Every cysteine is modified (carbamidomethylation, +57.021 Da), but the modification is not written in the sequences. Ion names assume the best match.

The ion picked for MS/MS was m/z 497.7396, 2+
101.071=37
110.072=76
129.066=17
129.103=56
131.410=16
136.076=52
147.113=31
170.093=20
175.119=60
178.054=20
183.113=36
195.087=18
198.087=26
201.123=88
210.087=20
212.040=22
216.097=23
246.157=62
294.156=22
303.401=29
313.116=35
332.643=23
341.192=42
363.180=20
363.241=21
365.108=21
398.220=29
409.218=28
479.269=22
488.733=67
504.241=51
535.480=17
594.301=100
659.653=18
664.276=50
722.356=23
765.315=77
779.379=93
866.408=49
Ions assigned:
y1 +R: 175.119
y2 +A: 246.157
y3 +Y: 409.218
y5 +GQ: 594.301
y7 +GA: 722.356
y8 +G: 779.379
y9 +S: 866.408
b2 +QS: 216.097
b2-H2O: 198.087
b4-NH3: 313.116
a1: 101.071
precursor-H2O++: 488.733
int. GA: 129.066
Imm-Y: 136.076
Leading candidate: QSGGAGQYAR - 0.99
Modified residues: none
Chemical formula: C40H63N15O15
Calculated mass: 993.4628 Da
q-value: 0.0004
Residues the ladder does not order: G4-A5, G6-Q7

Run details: Proteolytic enzyme: trypsin. Mass spectrometer: Q Exactive. Fragmentation method: HCD.